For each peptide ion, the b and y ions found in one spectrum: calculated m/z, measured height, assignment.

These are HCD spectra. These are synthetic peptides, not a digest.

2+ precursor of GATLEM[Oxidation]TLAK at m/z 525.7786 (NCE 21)
* 129.066[0.10] b2
* 147.113[0.18] y1
* 218.150[0.20] y2
* 230.114[0.46] b3
* 331.234[0.04] y3
* 343.198[0.23] b4
* 411.225[0.15] y7^2
* 432.282[0.04] y4
* 461.749[0.98] y8^2
* 472.240[0.04] b5
* 579.317[0.19] y5
* 708.360[1.00] y6
* 821.444[0.48] y7
* 833.407[0.06] b8
* 904.444[0.10] b9
* 922.491[0.24] y8

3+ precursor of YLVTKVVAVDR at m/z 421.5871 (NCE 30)
* 175.119[0.48] y1
* 277.155[0.24] b2
* 290.146[0.16] y2
* 376.223[0.03] b3
* 389.214[0.22] y3
* 393.745[0.32] y7^2
* 444.269[0.31] y8^2
* 460.251[0.68] y4
* 477.271[0.02] b4
* 493.803[0.34] y9^2
* 550.345[0.53] y10^2
* 559.320[1.00] y5
* 658.388[0.88] y6
* 704.434[0.07] b6
* 786.483[0.21] y7
* 887.531[0.15] y8

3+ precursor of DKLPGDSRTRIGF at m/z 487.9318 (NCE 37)
* 166.086[0.07] y1
* 223.108[0.03] y2
* 244.129[0.12] b2
* 336.192[0.01] y3
* 357.213[0.10] b3
* 375.224[0.01] y6^2
* 418.741[0.58] y7^2
* 476.254[0.02] y8^2
* 492.293[0.01] y4
* 504.765[0.04] y9^2
* 553.291[1.00] y10^2
* 593.341[0.03] y5
* 609.833[0.33] y11^2
* 626.314[0.01] b6
* 673.881[0.01] y12^2

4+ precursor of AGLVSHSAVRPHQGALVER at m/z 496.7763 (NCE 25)
* 129.066[0.10] b2
* 175.119[0.03] y1
* 202.119[0.01] y3^2
* 242.150[0.20] b3
* 258.661[0.02] y4^2
* 283.158[0.01] b6^2
* 304.162[0.04] y2
* 326.674[0.01] b7^2
* 341.218[0.04] b4
* 386.719[0.05] y7^2
* 403.230[0.09] y3
* 404.891[0.01] b12^3
* 411.727[0.01] b9^2
* 428.250[0.01] b5
* 447.578[0.09] b13^3
* 466.585[0.09] b14^3
* 473.932[0.02] y13^3
* 490.264[0.10] b15^3
* 503.775[0.01] y9^2
* 516.314[0.09] y4
* 519.618[0.22] y14^3
* 527.958[0.02] b16^3
* 548.629[0.84] y15^3
* 581.652[1.00] y16^3
* 587.351[0.03] y5
* 606.833[0.16] b12^2
* 619.346[0.53] y17^3
* 631.360[0.03] y11^2
* 638.354[0.95] y18^3
* 644.373[0.08] y6
* 652.341[0.01] b7
* 666.878[0.06] y12^2
* 670.863[0.01] b13^2
* 699.373[0.01] b14^2
* 710.394[0.15] y13^2
* 734.892[0.03] b15^2
* 772.431[0.01] y7
* 778.924[0.02] y14^2
* 791.434[0.01] b16^2
* 822.440[0.03] y15^2
* 822.447[0.03] b9

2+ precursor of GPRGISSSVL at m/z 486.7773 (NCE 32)
* 132.102[0.33] y1
* 231.170[0.12] y2
* 284.664[0.02] b6^2
* 311.183[0.02] b3
* 368.204[0.01] b4
* 371.696[0.03] b8^2
* 481.288[0.06] b5
* 568.320[0.09] b6
* 655.352[0.11] b7
* 742.384[1.00] b8
* 841.453[0.36] b9

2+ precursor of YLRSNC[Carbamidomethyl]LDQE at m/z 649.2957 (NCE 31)
* 148.060[0.18] y1
* 276.119[0.20] y2
* 277.155[0.07] b2
* 317.669[0.03] b5^2
* 391.146[0.10] y3
* 397.684[0.22] b6^2
* 433.256[0.17] b3
* 454.226[0.05] b7^2
* 504.230[0.02] y4
* 511.740[0.23] b8^2
* 567.764[0.01] y9^2
* 575.769[0.03] b9^2
* 634.331[0.22] b5
* 664.261[0.01] y5
* 794.361[0.48] b6
* 907.445[0.60] b7
* 1021.437[0.11] y8
* 1022.472[1.00] b8
* 1134.521[0.02] y9
* 1150.531[0.11] b9

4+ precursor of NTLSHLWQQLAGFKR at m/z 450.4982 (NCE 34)
* 175.119[0.65] y1
* 216.098[0.10] b2
* 254.156[0.12] y4^2
* 289.674[0.17] y5^2
* 303.214[0.07] y2
* 346.216[0.09] y6^2
* 410.245[0.04] y7^2
* 450.282[0.91] y3
* 461.926[0.03] y11^3
* 474.275[0.16] y8^2
* 490.937[0.11] y12^3
* 507.304[0.76] y4
* 567.314[0.09] y9^2
* 578.341[1.00] y5
* 623.856[0.06] y10^2
* 691.425[0.29] y6
* 735.902[0.04] y12^2
* 819.484[0.14] y7
* 947.542[0.04] y8

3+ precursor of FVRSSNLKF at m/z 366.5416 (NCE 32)
* 166.086[1.00] y1
* 202.126[0.11] b3^2
* 247.144[0.12] b2
* 294.181[0.79] y2
* 403.245[0.25] b3
* 407.265[0.14] y3
* 426.240[0.24] y7^2
* 466.769[0.16] b8^2
* 475.775[0.66] y8^2
* 490.277[0.10] b4
* 577.309[0.29] b5
* 691.352[0.80] b6
* 804.436[0.13] b7

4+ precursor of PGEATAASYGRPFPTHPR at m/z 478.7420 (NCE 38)
* 137.082[0.02] y3^3
* 155.081[0.59] b2
* 175.119[0.43] y1
* 205.119[0.04] y3^2
* 272.172[0.82] y2
* 284.124[0.77] b3
* 304.169[0.07] y5^2
* 355.161[0.53] b4
* 409.231[0.25] y3
* 426.230[0.01] y7^2
* 456.209[0.12] b5
* 504.280[0.05] y8^2
* 510.278[0.20] y4
* 527.246[0.17] b6
* 531.254[0.02] b11^2
* 532.791[0.35] y9^2
* 598.283[0.05] b7
* 607.331[0.46] y5
* 614.323[0.47] y10^2
* 657.839[1.00] y11^2
* 693.357[0.79] y12^2
* 728.876[0.41] y13^2
* 754.399[0.08] y6
* 779.400[0.24] y14^2
* 814.918[0.16] y15^2
* 851.452[0.76] y7
* 879.440[0.01] y16^2

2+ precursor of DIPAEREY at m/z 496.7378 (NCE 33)
* 182.081[0.03] y1
* 229.118[0.04] b2
* 311.124[0.01] y2
* 326.171[0.01] b3
* 334.156[0.01] y5^2
* 382.682[1.00] y6^2
* 439.224[0.01] y7^2
* 467.225[0.02] y3
* 596.267[0.08] y4
* 667.305[0.19] y5
* 682.352[0.01] b6
* 764.357[0.26] y6

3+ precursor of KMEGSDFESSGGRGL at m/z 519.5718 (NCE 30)
* 132.102[0.06] y1
* 230.137[0.02] y5^2
* 260.143[0.03] b2
* 273.653[0.14] y6^2
* 317.169[0.09] y7^2
* 345.224[0.02] y3
* 389.185[0.06] b3
* 402.246[0.19] y4
* 459.267[0.90] y5
* 462.692[0.06] b8^2
* 506.208[0.02] b9^2
* 533.239[0.06] b5
* 546.299[0.68] y6
* 633.331[1.00] y7
* 648.266[0.77] b6
* 762.374[0.13] y8
* 795.334[0.61] b7
* 924.377[0.25] b8
* 1011.409[0.03] b9

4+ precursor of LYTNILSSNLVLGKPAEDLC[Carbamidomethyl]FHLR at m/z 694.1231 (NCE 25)
* 175.119[0.11] y1
* 277.155[0.50] b2
* 288.203[0.06] y2
* 378.202[0.14] b3
* 423.226[0.14] y6^2
* 492.245[0.12] b4
* 552.296[0.08] y14^3
* 572.330[0.22] y4
* 605.329[0.25] b5
* 629.306[0.38] y10^2
* 657.016[0.09] y17^3
* 686.026[0.50] y18^3
* 721.864[0.52] y12^2
* 723.721[1.00] y19^3
* 761.416[0.39] y20^3
* 778.406[0.60] y13^2
* 799.430[0.17] y21^3
* 827.940[0.43] y14^2
* 829.430[0.12] b22^3
* 833.113[0.52] y22^3
* 884.482[0.16] y15^2
* 887.467[0.19] y23^3
* 941.504[0.19] y16^2
* 960.472[0.20] y7
* 985.020[0.21] y17^2
* 1028.536[0.42] y18^2
* 1085.078[0.35] y19^2
* 1141.620[0.13] y20^2
* 1257.604[0.10] y10